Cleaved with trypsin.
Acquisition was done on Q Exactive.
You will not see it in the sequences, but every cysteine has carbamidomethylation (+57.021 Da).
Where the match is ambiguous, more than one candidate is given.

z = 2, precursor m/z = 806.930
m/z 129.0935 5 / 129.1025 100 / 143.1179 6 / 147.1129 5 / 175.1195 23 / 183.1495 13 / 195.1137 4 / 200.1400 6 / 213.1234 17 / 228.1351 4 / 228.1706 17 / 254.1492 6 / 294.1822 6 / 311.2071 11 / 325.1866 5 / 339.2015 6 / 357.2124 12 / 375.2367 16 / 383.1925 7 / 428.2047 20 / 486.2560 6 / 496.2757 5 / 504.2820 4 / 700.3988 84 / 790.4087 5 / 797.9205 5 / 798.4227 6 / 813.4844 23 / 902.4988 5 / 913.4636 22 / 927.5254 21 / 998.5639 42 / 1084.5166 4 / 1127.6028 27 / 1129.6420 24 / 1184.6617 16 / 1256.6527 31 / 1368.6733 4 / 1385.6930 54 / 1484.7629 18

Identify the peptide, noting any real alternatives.
KVEEEANLPVESLR [very strong]

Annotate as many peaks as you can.
y6 at 700.3988, y12 at 1385.6930, y9 at 998.5639, y11 at 1256.6527, y10 at 1127.6028, y7 at 813.4844, y1 at 175.1195, b8 at 913.4636, y8 at 927.5254, y13 at 1484.7629, b2 at 228.1706, y3 at 375.2367, b3 at 357.2124, b3-H2O at 339.2015, internal-NL-CO at 200.1400, precursor-NH3(2+) at 798.4227, b4 at 486.2560, internal-NLP at 325.1866, precursor-H2O(2+) at 797.9205, y12-NH3 at 1368.6733, y4 at 504.2820, internal-NL at 228.1351

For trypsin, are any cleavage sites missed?
No cut occurred after K1, so the count is 1.